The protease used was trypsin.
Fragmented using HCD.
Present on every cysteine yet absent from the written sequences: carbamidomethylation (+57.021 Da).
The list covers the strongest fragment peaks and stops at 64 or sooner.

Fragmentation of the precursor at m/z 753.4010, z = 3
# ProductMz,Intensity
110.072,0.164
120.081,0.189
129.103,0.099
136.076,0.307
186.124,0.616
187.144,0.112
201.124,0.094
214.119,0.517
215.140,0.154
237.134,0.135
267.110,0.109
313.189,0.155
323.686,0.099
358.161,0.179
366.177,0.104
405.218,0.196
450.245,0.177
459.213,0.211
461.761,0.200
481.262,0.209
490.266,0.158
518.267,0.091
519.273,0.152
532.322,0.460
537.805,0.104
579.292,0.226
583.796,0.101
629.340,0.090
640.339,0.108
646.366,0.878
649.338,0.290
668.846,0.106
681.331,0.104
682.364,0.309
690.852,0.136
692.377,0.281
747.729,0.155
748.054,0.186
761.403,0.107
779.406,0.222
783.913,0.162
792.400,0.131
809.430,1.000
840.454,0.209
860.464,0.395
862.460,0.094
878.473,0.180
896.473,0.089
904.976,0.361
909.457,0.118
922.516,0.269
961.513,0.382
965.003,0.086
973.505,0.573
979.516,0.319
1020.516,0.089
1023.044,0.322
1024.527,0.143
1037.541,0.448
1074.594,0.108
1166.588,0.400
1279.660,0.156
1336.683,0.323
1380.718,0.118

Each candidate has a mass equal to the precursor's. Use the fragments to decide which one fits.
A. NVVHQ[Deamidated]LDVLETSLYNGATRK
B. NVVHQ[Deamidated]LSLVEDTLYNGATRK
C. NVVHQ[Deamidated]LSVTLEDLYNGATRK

Pick C, NVVHQ[Deamidated]LSVTLEDLYNGATRK.

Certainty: 99%
Ions assigned: 110.072 -> H immonium, 129.103 -> y(1)-H2O, 136.076 -> Y immonium, 186.124 -> a(2), 187.144 -> int. TL-CO, 201.124 -> int. LS, 214.119 -> b(2), 215.140 -> int. TL, 237.134 -> int. VH, 267.110 -> int. HQ[Deamidated], 313.189 -> b(3), 323.686 -> y(6)++, 358.161 -> int. LED, 366.177 -> int. VHQ[Deamidated], 405.218 -> y(7)++, 450.245 -> b(4), 459.213 -> int. TLED, 461.761 -> y(8)++, 481.262 -> b(9)-H2O++, 490.266 -> b(9)++, 519.273 -> y(9)++, 532.322 -> y(5), 537.805 -> b(10)-H2O++, 579.292 -> b(5), 583.796 -> y(10)++, 629.340 -> y(6)-NH3, 640.339 -> y(11)++, 646.366 -> y(6), 649.338 -> y(17)+++, 668.846 -> b(12)++, 682.364 -> y(18)+++, 692.377 -> b(6), 747.729 -> precursor-NH3+++, 761.403 -> b(7)-H2O, 779.406 -> b(7), 783.913 -> y(14)++, 792.400 -> y(7)-NH3, 809.430 -> y(7), 840.454 -> y(15)++, 860.464 -> b(8)-H2O, 878.473 -> b(8), 896.473 -> y(16)-NH3++, 904.976 -> y(16)++, 922.516 -> y(8), 961.513 -> b(9)-H2O, 965.003 -> y(17)-NH3++, 973.505 -> y(17)++, 979.516 -> b(9), 1020.516 -> y(9)-NH3, 1023.044 -> y(18)++, 1037.541 -> y(9), 1074.594 -> b(10)-H2O, 1166.588 -> y(10), 1279.660 -> y(11), 1336.683 -> b(12), 1380.718 -> y(12)